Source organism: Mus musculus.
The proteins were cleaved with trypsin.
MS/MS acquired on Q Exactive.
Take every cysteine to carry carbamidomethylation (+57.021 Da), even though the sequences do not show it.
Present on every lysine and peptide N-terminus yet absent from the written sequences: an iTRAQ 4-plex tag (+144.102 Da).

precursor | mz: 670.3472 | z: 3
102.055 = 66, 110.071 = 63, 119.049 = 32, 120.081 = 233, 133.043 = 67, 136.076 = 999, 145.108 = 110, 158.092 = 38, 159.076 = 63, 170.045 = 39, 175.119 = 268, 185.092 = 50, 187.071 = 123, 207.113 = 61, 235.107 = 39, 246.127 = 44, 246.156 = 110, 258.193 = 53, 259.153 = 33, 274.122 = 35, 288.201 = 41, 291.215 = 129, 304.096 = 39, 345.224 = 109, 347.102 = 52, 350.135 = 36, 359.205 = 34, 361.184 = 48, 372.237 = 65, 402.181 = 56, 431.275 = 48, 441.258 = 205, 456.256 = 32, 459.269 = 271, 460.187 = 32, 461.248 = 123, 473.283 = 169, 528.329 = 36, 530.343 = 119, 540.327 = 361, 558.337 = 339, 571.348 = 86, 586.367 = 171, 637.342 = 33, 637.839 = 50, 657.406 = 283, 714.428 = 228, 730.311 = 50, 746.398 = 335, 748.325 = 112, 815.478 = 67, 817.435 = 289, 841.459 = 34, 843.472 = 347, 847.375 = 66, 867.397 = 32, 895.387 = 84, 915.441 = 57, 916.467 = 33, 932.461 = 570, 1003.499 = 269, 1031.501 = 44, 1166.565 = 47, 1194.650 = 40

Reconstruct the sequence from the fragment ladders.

The precursor m/z of 670.3472 at charge 3+ translates to a neutral mass of 2008.020 Da.

y ions in order from the C-terminus, measured from water plus a proton (19.018):
y1 175.119: +156.101 = R
y2 246.156: +71.037 = A
y3 345.224: +99.068 = V
y4 473.283: +128.059 = Q
y5 586.367: +113.084 = L/I
y6 746.398: +160.031 = C(+57.02)
y7 817.435: +71.037 = A
y8 932.461: +115.026 = a mass that would fit D
y9 1003.499: +71.038 = A
y10 1166.565: +163.066 = Y
Step from the final y ion to the whole peptide (MH+): 842.46 = an open gap

b series, reading in from the N-terminus, initial value a proton (1.007):
b1 258.193: +257.186 = L/I with the terminal +144.10
b2 372.237: +114.044 = N
b3 459.269: +87.032 = S
b4 558.337: +99.068 = V
b5 657.406: +99.069 = V
b6 714.428: +57.022 = G
b7 843.472: +129.044 = E

Partial sequence: LNSVVGEYA{115.026}ACLQVAR. L is written for L/I.

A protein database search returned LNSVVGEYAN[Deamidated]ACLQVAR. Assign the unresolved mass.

The gap of 115.026 is N[Deamidated], calculated 115.027.
Peptide mass: 2008.017 Da (calculated).

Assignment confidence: almost certain, 99%
Interpreted peaks:
- E immonium, 102.055
- C(cam) immonium, 133.043
- Y immonium, 136.076
- cleaved tag, 145.108
- y1-NH3, 158.092
- int. GE-CO, 159.076
- y1, 175.119
- int. GE, 187.071
- int. YA-CO, 207.113
- int. YA, 235.107
- int. CL-CO, 246.127
- y2, 246.156
- b1, 258.193
- int. CL, 274.122
- y3, 345.224
- int. N[Deamidated]AC, 347.102
- int. GEY, 350.135
- b2, 372.237
- int. CLQ, 402.181
- a3, 431.275
- b3-H2O, 441.258
- y4-NH3, 456.256
- b3, 459.269
- int. N[Deamidated]ACL, 460.187
- y4, 473.283
- a4, 530.343
- b4-H2O, 540.327
- b4, 558.337
- y5, 586.367
- b5, 657.406
- b6, 714.428
- y6, 746.398
- a7, 815.478
- y7, 817.435
- b7, 843.472
- y8-NH3, 915.441
- y8, 932.461
- y9, 1003.499
- y10, 1166.565